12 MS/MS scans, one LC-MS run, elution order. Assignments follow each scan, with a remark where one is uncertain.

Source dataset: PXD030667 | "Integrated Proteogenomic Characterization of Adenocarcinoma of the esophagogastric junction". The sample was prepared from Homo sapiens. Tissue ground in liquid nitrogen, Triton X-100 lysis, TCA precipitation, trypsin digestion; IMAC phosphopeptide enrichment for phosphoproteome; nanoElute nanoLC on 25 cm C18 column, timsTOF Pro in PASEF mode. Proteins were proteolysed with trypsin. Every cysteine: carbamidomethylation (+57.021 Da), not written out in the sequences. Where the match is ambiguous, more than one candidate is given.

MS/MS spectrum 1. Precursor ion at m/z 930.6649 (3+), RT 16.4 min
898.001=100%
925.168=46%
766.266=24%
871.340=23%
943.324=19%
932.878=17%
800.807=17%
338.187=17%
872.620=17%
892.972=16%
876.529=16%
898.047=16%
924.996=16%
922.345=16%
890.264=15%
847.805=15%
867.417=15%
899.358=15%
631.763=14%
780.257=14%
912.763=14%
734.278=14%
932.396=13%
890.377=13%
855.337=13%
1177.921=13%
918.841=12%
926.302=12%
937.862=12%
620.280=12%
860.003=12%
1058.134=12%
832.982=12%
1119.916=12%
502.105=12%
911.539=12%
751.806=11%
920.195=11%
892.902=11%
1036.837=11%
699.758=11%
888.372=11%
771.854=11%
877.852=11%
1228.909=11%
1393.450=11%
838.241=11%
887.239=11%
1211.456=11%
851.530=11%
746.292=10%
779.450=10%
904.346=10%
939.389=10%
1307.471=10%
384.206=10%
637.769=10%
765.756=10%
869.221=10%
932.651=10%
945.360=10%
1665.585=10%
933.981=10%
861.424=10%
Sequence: RNS[+79.9663]DRSEDGYHS[+79.9663]DGDYGEHDYR - 0.20; alternatively RNSDRS[+79.9663]EDGYHS[+79.9663]DGDYGEHDYR - 0.20; alternatively RNSDRSEDGY[+79.9663]HS[+79.9663]DGDYGEHDYR - 0.15
Marked peaks under the best match:
m/z 338.187: y(2)
m/z 765.756: y(12)++
m/z 898.001: precursor-H3PO4+++
m/z 922.345: y(7)-NH3
m/z 924.996: precursor-NH3+++
m/z 926.302: b(15)++
m/z 939.389: y(7)
m/z 1177.921: b(20)-H3PO4++
m/z 1211.456: y(20)-H3PO4++
m/z 1393.450: y(11)

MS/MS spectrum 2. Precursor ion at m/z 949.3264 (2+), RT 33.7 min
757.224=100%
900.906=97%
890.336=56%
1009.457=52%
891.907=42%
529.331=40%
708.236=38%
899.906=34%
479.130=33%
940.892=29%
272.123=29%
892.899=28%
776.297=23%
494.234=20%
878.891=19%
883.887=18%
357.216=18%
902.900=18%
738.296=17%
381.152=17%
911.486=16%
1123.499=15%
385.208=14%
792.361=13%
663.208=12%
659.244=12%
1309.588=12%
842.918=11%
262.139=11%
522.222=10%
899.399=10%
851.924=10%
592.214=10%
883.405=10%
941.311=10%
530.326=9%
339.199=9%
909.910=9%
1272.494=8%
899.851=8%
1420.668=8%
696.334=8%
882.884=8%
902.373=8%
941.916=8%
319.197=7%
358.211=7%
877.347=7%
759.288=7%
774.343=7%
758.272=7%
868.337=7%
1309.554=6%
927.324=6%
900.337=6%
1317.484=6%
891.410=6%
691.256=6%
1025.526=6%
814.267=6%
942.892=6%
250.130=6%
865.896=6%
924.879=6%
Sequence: VDGIPNDS[+79.9663]S[+79.9663]DSEMEDK - 0.85
Chemical formula: C68H110N18O39P2S
Bond coverage: 5 of 15
Order taken from the database: V1-G3, P5-D10, S11-E12, M13-E14, D15-K16
Marked peaks:
m/z 262.139: y(2)
m/z 272.123: b(3)
m/z 385.208: b(4)
m/z 522.222: y(4)
m/z 708.236: y(12)-H3PO4++
m/z 738.296: y(6)
m/z 757.224: y(12)++
m/z 900.337: precursor-H3PO4++

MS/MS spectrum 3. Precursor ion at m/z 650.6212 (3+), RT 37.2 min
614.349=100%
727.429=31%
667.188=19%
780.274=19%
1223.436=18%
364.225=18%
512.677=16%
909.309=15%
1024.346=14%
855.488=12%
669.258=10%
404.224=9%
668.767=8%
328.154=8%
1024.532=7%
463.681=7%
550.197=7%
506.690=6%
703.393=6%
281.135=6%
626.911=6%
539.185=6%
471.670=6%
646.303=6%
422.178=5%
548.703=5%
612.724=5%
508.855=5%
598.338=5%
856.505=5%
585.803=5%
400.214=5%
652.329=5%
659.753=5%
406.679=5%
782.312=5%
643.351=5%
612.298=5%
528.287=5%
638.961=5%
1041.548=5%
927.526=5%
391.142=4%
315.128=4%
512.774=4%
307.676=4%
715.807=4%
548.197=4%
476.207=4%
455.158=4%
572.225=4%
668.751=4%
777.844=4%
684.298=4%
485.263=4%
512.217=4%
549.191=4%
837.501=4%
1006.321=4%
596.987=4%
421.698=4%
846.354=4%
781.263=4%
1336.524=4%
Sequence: HS[+79.9663]QSM[+15.9949]IEDAQLPLEQK - 0.60; alternatively HSQS[+79.9663]M[+15.9949]IEDAQLPLEQK - 0.35
Marked peaks under the best match:
m/z 307.676: y(5)++
m/z 315.128: internal DAQ
m/z 364.225: y(6)++
m/z 422.178: b(4)-H3PO4
m/z 455.158: b(7)++
m/z 463.681: b(8)-H3PO4++
m/z 512.677: b(8)++
m/z 512.774: y(9)-NH3++
m/z 539.185: b(9)-H2O++
m/z 548.197: b(9)++
m/z 548.703: b(9)++ isotope
m/z 585.803: y(10)++
m/z 614.349: y(5)
m/z 659.753: b(11)-H2O++
m/z 667.188: b(5)
m/z 668.767: b(11)++
m/z 727.429: y(6)
m/z 780.274: b(6)
m/z 855.488: y(7)
m/z 909.309: b(7)
m/z 1006.321: b(8)-H2O
m/z 1024.346: b(8)
m/z 1024.532: y(9)-NH3
m/z 1041.548: y(9)
m/z 1223.436: b(10)
m/z 1336.524: b(11)

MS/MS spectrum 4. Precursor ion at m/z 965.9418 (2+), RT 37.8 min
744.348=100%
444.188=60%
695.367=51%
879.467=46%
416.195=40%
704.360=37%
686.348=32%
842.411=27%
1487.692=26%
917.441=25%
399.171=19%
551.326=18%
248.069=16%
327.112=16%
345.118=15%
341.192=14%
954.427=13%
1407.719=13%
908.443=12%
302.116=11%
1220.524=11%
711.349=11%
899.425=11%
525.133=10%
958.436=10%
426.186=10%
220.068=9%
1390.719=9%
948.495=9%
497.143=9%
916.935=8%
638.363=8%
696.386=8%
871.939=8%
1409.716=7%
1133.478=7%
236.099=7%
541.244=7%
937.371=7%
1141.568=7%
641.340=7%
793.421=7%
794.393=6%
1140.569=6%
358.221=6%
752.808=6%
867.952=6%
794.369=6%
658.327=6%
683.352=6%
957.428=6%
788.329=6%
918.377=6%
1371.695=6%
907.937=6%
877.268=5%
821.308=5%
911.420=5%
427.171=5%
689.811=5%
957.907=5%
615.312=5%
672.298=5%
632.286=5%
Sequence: CSPVPGLSSS[+79.9663]PSGSPLHGK - 0.90
Chemical formula: C78H128N23O30PS
Bond coverage: 10 of 18
Order taken from the database: C1-S2, G6-L7, S9-S10, P11-G13, P15-L16, H17-K19
Marked peaks:
m/z 248.069: b(2)
m/z 327.112: b(3)-H2O
m/z 341.192: y(3)
m/z 345.118: b(3)
m/z 416.195: a(4)
m/z 426.186: b(4)-H2O
m/z 444.188: b(4)
m/z 541.244: b(5)
m/z 551.326: y(5)
m/z 638.363: y(6)
m/z 683.352: a(7)
m/z 695.367: y(15)-H3PO4++
m/z 711.349: b(7)
m/z 744.348: y(15)++
m/z 793.421: y(17)-H3PO4++
m/z 842.411: y(17)++
m/z 879.467: y(9)
m/z 916.935: precursor-H3PO4++
m/z 948.495: y(10)-H3PO4
m/z 954.427: b(10)-H3PO4
m/z 957.428: precursor-NH3++
m/z 1133.478: y(11)
m/z 1220.524: y(12)
m/z 1487.692: y(15)

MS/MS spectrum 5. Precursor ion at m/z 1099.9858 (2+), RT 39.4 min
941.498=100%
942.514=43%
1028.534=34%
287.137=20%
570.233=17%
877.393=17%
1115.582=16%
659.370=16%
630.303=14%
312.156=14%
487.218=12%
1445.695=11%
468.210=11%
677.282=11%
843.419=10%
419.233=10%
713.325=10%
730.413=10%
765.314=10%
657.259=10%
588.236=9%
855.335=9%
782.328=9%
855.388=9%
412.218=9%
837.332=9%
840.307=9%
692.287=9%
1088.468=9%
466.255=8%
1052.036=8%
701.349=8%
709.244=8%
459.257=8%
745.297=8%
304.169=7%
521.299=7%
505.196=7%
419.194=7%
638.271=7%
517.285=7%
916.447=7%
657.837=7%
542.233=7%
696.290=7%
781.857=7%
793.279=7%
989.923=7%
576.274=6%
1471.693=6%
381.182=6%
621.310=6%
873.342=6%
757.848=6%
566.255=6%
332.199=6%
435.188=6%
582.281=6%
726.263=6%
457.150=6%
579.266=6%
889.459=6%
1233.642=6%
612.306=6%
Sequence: [-17.0265]-QISS[+79.9663]SSTGCLSSPNATVQSPK - 0.55; alternatively [-17.0265]-QISSS[+79.9663]STGCLSSPNATVQSPK - 0.20; alternatively [-17.0265]-QISSSS[+79.9663]TGCLSSPNATVQSPK - 0.10; alternatively [-17.0265]-QISSSST[+79.9663]GCLSSPNATVQSPK - 0.05
Marked peaks under the best match:
m/z 287.137: internal NAT
m/z 312.156: b(3)
m/z 381.182: b(4)-H3PO4
m/z 412.218: internal VQSP
m/z 459.257: y(4)
m/z 468.210: b(5)-H3PO4
m/z 659.370: y(6)
m/z 730.413: y(7)
m/z 793.279: b(8)-H2O
m/z 873.342: b(9)-H3PO4
m/z 941.498: y(9)
m/z 1028.534: y(10)
m/z 1115.582: y(11)
m/z 1445.695: y(14)

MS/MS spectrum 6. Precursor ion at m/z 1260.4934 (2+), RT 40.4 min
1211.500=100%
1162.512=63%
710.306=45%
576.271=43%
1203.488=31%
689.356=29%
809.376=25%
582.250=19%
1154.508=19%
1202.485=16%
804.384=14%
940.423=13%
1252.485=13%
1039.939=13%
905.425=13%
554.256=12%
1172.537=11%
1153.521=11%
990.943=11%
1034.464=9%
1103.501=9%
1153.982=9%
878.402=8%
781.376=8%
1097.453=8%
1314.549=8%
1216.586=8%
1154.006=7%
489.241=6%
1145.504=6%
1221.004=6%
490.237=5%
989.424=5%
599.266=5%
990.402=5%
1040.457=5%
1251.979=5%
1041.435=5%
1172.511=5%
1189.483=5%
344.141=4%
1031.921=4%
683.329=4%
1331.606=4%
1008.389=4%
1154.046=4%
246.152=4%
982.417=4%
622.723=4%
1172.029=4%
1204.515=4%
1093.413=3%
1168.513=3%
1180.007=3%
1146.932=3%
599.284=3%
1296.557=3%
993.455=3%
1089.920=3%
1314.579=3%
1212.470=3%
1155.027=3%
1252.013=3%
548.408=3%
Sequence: DLDTHQVS[+79.9663]DDLS[+79.9663]ETDISNEAR - 0.99
Chemical formula: C94H152N28O49P2
Bond coverage: 12 of 20
Order taken from the database: D1-D3, T4-H5, S8-D10, L11-S12, N18-E19, A20-R21
Marked peaks:
m/z 246.152: y(2)
m/z 344.141: b(3)
m/z 489.241: y(4)
m/z 554.256: a(5)
m/z 576.271: y(5)
m/z 582.250: b(5)
m/z 689.356: y(6)
m/z 710.306: b(6)
m/z 781.376: a(7)
m/z 804.384: y(7)
m/z 809.376: b(7)
m/z 878.402: b(8)-H3PO4
m/z 905.425: y(8)
m/z 989.424: y(17)-H3PO4++
m/z 1034.464: y(9)
m/z 1039.939: y(18)-H3PO4++
m/z 1097.453: y(19)-H3PO4++
m/z 1103.501: y(10)-H3PO4
m/z 1153.982: y(20)-H3PO4++
m/z 1211.500: precursor-H3PO4++
m/z 1216.586: y(11)-H3PO4
m/z 1251.979: precursor-NH3++
m/z 1252.485: precursor-NH3++ isotope
m/z 1296.557: y(11)-H2O
m/z 1314.549: y(11)
m/z 1331.606: y(12)-H3PO4

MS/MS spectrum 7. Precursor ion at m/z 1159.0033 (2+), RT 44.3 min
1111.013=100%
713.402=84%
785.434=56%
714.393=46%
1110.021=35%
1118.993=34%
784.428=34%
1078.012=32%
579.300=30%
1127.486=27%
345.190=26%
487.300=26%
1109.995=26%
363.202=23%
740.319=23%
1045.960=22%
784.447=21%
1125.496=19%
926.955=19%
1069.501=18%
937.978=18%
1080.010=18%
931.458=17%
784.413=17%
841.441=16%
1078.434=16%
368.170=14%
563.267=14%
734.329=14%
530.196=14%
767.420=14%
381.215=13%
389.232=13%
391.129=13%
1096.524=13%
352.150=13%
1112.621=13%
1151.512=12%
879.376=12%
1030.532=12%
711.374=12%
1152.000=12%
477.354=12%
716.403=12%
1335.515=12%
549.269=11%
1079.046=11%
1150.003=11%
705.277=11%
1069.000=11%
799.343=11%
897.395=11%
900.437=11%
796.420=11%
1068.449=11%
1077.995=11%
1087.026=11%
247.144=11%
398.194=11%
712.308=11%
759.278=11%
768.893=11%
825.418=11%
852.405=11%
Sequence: KAYSFCGT[+79.9663]VEYM[+15.9949]APEVVNR - 0.55; alternatively KAYS[+79.9663]FCGTVEYM[+15.9949]APEVVNR - 0.35
Marked peaks under the best match:
m/z 345.190: b(3)-H2O
m/z 363.202: b(3)
m/z 487.300: y(4)
m/z 579.300: b(5)-H2O
m/z 713.402: y(6)
m/z 740.319: b(6)-NH3
m/z 767.420: y(7)-NH3
m/z 784.428: y(7)
m/z 897.395: b(8)-H3PO4
m/z 931.458: y(8)
m/z 1030.532: y(9)-CH4SO
m/z 1045.960: y(18)-H3PO4++
m/z 1110.021: precursor-H3PO4++
m/z 1125.496: b(10)-H3PO4
m/z 1150.003: precursor-H2O++

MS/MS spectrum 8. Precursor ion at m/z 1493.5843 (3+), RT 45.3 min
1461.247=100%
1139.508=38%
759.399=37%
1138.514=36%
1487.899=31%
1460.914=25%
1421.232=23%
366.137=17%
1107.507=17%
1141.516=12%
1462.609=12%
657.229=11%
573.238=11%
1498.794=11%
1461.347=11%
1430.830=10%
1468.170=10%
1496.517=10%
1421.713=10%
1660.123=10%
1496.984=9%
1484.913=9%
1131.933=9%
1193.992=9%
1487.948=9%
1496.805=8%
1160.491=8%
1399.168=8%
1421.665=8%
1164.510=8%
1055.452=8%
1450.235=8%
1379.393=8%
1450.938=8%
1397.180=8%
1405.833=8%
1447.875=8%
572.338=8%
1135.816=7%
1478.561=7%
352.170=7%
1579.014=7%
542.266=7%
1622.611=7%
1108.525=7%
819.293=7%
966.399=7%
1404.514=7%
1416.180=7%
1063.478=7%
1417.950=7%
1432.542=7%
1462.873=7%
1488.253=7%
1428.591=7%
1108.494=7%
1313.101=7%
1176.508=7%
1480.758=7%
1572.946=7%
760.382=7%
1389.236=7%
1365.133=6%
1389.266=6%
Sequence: unassigned

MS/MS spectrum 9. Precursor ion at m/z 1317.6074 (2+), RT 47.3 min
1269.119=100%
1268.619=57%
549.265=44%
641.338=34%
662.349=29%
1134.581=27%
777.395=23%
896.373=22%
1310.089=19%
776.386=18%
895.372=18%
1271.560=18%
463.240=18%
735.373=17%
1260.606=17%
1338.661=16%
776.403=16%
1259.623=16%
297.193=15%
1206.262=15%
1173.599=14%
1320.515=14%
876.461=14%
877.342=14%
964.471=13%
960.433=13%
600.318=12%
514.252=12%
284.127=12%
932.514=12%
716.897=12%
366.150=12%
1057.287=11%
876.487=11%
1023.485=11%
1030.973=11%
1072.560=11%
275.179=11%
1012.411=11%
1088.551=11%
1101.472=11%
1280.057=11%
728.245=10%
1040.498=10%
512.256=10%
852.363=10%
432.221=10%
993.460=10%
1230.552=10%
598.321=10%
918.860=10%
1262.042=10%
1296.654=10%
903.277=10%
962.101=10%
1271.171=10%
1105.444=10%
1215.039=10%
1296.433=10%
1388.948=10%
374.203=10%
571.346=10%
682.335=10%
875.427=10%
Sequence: RQSST[+79.9663]PSAPELGQQPDVNISEWK - 0.20; alternatively RQSS[+79.9663]TPSAPELGQQPDVNISEWK - 0.20; alternatively RQS[+79.9663]STPSAPELGQQPDVNISEWK - 0.10; alternatively RQSSTPS[+79.9663]APELGQQPDVNISEWK - 0.05
Marked peaks under the best match:
m/z 549.265: y(4)
m/z 662.349: y(5)
m/z 776.386: y(6)
m/z 877.342: b(8)-H2O
m/z 895.372: b(8)
m/z 1023.485: b(10)-H3PO4
m/z 1230.552: y(22)-H2O++
m/z 1268.619: precursor-H3PO4++
m/z 1269.119: precursor-H3PO4++ isotope

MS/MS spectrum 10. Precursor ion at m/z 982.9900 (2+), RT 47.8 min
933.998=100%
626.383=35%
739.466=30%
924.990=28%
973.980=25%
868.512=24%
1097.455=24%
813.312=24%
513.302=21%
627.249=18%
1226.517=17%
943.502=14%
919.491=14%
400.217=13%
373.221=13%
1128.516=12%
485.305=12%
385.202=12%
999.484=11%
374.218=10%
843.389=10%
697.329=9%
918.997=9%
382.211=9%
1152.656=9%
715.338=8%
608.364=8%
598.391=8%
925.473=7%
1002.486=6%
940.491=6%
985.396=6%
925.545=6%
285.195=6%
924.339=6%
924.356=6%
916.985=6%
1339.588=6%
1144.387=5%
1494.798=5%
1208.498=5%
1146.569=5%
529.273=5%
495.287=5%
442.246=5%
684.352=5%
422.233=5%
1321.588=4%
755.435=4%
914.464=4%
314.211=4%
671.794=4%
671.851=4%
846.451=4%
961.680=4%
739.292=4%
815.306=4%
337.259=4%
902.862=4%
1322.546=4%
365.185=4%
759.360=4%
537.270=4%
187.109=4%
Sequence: KGVDLLLEGVQGESS[+79.9663]PTR - 0.90; alternatively KGVDLLLEGVQGES[+79.9663]SPTR - 0.05
Chemical formula: C80H138N23O32P
Bond coverage: 10 of 17
Order taken from the database: K1-V3, V10-Q11, G12-E13, S14-S15, P16-R18
Marked peaks under the best match:
m/z 285.195: b(3)
m/z 373.221: y(3)
m/z 382.211: b(4)-H2O
m/z 400.217: b(4)
m/z 442.246: y(4)-H3PO4
m/z 485.305: a(5)
m/z 495.287: b(5)-H2O
m/z 513.302: b(5)
m/z 529.273: y(5)-H3PO4
m/z 598.391: a(6)
m/z 626.383: b(6)
m/z 627.249: y(5)
m/z 715.338: y(7)-H3PO4
m/z 739.466: b(7)
m/z 813.312: y(7)
m/z 843.389: y(8)-H3PO4
m/z 868.512: b(8)
m/z 924.339: y(8)-NH3
m/z 925.545: b(9)
m/z 933.998: precursor-H3PO4++
m/z 973.980: precursor-H2O++
m/z 999.484: y(10)-H3PO4
m/z 1097.455: y(10)
m/z 1128.516: y(11)-H3PO4
m/z 1152.656: b(11)
m/z 1208.498: y(11)-H2O
m/z 1226.517: y(11)
m/z 1321.588: y(12)-H2O
m/z 1322.546: y(12)-NH3
m/z 1339.588: y(12)
m/z 1494.798: b(15)-H3PO4

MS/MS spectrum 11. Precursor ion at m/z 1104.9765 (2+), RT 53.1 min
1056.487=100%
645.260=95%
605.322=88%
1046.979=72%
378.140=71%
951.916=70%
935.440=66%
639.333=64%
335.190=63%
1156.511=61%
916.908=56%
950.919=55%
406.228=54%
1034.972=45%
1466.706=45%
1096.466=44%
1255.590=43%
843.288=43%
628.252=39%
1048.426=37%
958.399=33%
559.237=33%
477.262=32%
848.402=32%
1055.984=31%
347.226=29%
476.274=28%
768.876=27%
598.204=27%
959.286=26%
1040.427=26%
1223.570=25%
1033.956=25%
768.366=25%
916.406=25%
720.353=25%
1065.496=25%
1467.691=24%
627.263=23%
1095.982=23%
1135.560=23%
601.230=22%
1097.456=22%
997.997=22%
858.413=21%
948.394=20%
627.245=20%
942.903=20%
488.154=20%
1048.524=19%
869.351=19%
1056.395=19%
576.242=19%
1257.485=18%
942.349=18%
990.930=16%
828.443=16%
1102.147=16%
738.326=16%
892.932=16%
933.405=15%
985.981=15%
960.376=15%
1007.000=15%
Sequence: LPS[+79.9663]PTS[+79.9663]PFSSLSQDQAATSK - 0.98
Chemical formula: C88H143N23O39P2
Bond coverage: 13 of 19
Order taken from the database: P2-S3, P4-T5, P7-S9, T18-K20
Marked peaks:
m/z 335.190: y(3)
m/z 378.140: b(3)
m/z 406.228: y(4)
m/z 477.262: y(5)
m/z 576.242: b(5)
m/z 605.322: y(6)
m/z 645.260: b(6)-H3PO4
m/z 720.353: y(7)
m/z 768.366: y(15)-H3PO4++
m/z 848.402: y(8)
m/z 916.406: y(17)++
m/z 935.440: y(9)
m/z 950.919: y(18)-H3PO4++
m/z 1048.426: y(19)++
m/z 1048.524: y(10)
m/z 1055.984: precursor-H3PO4++
m/z 1056.395: b(9)-H2O
m/z 1095.982: precursor-H2O++
m/z 1096.466: precursor-NH3++
m/z 1135.560: y(11)
m/z 1466.706: y(14)

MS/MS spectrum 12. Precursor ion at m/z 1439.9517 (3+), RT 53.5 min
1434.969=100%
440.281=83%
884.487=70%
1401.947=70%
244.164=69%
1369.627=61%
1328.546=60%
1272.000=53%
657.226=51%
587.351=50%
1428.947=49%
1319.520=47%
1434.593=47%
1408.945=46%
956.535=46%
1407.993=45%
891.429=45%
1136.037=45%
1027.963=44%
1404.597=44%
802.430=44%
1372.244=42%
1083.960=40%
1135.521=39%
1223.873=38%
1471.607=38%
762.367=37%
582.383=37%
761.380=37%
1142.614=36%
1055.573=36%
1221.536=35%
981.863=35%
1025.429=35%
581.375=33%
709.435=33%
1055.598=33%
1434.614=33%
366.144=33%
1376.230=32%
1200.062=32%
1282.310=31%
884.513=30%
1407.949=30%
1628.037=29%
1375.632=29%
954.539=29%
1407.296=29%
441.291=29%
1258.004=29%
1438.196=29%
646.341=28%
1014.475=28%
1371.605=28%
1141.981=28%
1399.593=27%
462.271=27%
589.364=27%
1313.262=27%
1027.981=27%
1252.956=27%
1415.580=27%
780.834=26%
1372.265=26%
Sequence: no reliable match